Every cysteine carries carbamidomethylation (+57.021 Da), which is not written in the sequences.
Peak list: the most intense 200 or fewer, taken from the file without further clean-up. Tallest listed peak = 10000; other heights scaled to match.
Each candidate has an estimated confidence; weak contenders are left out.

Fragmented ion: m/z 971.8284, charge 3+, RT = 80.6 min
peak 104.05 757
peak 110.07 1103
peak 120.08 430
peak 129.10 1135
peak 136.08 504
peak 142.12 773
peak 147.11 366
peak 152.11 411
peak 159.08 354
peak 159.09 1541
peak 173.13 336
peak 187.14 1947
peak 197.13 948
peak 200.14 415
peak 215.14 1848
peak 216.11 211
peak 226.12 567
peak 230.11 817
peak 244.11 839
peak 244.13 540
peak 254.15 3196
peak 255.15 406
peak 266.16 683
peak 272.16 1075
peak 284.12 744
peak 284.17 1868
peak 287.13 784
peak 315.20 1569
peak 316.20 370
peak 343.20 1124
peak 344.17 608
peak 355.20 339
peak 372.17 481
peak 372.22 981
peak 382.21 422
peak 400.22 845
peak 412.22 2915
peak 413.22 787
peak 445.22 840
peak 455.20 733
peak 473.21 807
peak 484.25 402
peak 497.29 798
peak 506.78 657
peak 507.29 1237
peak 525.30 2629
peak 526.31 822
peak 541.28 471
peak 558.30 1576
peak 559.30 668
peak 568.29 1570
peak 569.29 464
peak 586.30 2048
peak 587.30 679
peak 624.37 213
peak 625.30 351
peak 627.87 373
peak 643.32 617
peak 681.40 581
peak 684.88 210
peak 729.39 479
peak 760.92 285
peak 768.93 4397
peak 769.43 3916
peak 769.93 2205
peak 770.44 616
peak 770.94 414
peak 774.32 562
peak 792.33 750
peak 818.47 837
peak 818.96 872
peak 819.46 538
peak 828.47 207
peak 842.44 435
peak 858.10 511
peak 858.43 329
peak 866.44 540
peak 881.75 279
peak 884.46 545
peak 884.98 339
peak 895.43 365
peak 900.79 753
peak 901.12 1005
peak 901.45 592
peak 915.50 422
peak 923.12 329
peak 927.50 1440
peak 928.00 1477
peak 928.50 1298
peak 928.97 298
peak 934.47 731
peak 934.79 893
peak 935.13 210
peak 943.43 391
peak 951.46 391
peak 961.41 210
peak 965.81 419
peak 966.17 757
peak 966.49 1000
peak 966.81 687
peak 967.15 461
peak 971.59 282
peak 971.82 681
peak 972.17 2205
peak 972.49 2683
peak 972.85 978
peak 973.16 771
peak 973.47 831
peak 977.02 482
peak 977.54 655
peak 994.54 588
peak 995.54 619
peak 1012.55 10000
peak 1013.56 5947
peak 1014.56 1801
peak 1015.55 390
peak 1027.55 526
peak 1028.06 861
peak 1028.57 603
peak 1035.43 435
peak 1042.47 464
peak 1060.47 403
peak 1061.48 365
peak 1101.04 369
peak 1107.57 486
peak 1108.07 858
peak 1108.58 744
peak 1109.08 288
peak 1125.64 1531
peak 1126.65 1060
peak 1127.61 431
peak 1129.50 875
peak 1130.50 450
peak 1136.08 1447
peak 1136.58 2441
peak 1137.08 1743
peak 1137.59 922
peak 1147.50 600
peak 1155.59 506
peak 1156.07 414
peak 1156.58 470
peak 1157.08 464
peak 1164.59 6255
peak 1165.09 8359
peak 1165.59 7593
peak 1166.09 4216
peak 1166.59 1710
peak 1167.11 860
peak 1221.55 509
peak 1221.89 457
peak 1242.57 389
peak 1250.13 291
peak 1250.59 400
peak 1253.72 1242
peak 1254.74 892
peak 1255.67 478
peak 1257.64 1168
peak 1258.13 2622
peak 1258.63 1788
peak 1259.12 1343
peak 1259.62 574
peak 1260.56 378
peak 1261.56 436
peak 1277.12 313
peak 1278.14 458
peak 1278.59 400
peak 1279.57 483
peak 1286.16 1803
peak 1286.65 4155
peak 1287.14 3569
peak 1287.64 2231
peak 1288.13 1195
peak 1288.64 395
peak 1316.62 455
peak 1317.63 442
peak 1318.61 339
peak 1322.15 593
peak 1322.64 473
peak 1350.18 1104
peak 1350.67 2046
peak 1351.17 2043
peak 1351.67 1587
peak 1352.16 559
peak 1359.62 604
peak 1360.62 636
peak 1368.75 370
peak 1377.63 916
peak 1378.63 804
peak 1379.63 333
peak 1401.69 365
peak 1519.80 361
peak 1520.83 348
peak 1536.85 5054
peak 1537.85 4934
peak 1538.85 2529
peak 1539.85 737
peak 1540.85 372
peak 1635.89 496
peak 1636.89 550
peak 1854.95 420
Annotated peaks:
104.05 → immonium M
110.07 → immonium H
120.08 → immonium F
129.10 → y1-H2O
147.11 → y1
159.08 → TG internal
159.09 → immonium W
187.14 → a2
197.13 → b2-H2O
215.14 → b2
216.11 → GW-CO internal
230.11 → TGA internal
244.11 → GW internal
244.13 → DK internal
254.15 → b3-H2O
255.15 → b3-H2O M+1
266.16 → y2-H2O
272.16 → b3
284.12 → PAD internal
284.17 → y2
287.13 → TGAG internal
315.20 → a4
316.20 → a4 M+1
343.20 → b4
372.17 → GAGW internal
372.22 → a5
382.21 → b5-H2O
400.22 → b5
412.22 → PADK internal
413.22 → PADK internal M+1
497.29 → y4
506.78 → y9²⁺
525.30 → PADKL internal
526.31 → PADKL internal M+1
558.30 → a6
559.30 → a6 M+1
568.29 → b6-H2O
569.29 → b6-H2O M+1
586.30 → b6
587.30 → b6 M+1
625.30 → b7-H2O
643.32 → b7
681.40 → y6
684.88 → y12²⁺
768.93 → y14²⁺
769.43 → y14²⁺ M+1
769.93 → y14²⁺ M+2
770.44 → y14²⁺ M+3
818.47 → y15²⁺
828.47 → y7
915.50 → y8
927.50 → y17²⁺
928.00 → y17²⁺ M+1
928.50 → y17²⁺ M+2
951.46 → b19²⁺
961.41 → b10
965.81 → precursor-H2O³⁺
966.17 → precursor-NH3³⁺
971.82 → precursor³⁺
977.02 → y18²⁺
994.54 → y9-H2O
995.54 → y9-NH3
1012.55 → y9
1013.56 → y9 M+1
1014.56 → y9 M+2
1027.55 → y19²⁺
1028.06 → y19²⁺ M+1
1028.57 → y19²⁺ M+2
1042.47 → b11-H2O
1060.47 → b11
1107.57 → y20²⁺
1108.07 → y20²⁺ M+1
1125.64 → y10
1126.65 → y10 M+1
1129.50 → b12-H2O
1130.50 → b12-H2O M+1
1136.08 → y21²⁺
1136.58 → y21²⁺ M+1
1137.08 → y21²⁺ M+2
1137.59 → y21²⁺ M+3
1147.50 → b12
1155.59 → y22-H2O²⁺
1156.07 → y22-NH3²⁺
1156.58 → y22-NH3²⁺ M+1
1157.08 → y22-NH3²⁺ M+2
1164.59 → y22²⁺
1165.09 → y22²⁺ M+1
1165.59 → y22²⁺ M+2
1166.09 → y22²⁺ M+3
1253.72 → y11
1257.64 → y23²⁺
1258.13 → y23²⁺ M+1
1258.63 → y23²⁺ M+2
1259.12 → y23²⁺ M+3
1260.56 → b13-H2O
1261.56 → b13-H2O M+1
1277.12 → y24-H2O²⁺
1286.16 → y24²⁺
1350.18 → y26²⁺
1350.67 → y26²⁺ M+1
1351.17 → y26²⁺ M+2
1351.67 → y26²⁺ M+3
1359.62 → b14-H2O
1360.62 → b14-H2O M+1
1368.75 → y12
1377.63 → b14
1378.63 → b14 M+1
1379.63 → b14 M+2
1519.80 → y14-NH3
1536.85 → y14
1537.85 → y14 M+1
1538.85 → y14 M+2
1539.85 → y14 M+3
1635.89 → y15
1636.89 → y15 M+1
Sequences that fit:
* LTGAGWGGCTVSMVPADKLPSFLANVHK, probability 0.99
Modifications: only the fixed ones | Protein: N-acetylgalactosamine kinase (GALK2, Q01415) | Residues: 399-426 | Order taken from the database: L1-T2, P15-A16, L23-A24, N25-V26

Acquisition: Taxonomy: Homo sapiens. Sample details: extract: whole proteome; method: triplex SILAC (light/medium/heavy), basic reversed-phase fractionation, Q Exactive; silac mix: light lenalidomide 1 uM, medium lenalidomide 10 uM, heavy DMSO; fraction: 06. Proteolytic enzyme: trypsin. These are HCD spectra.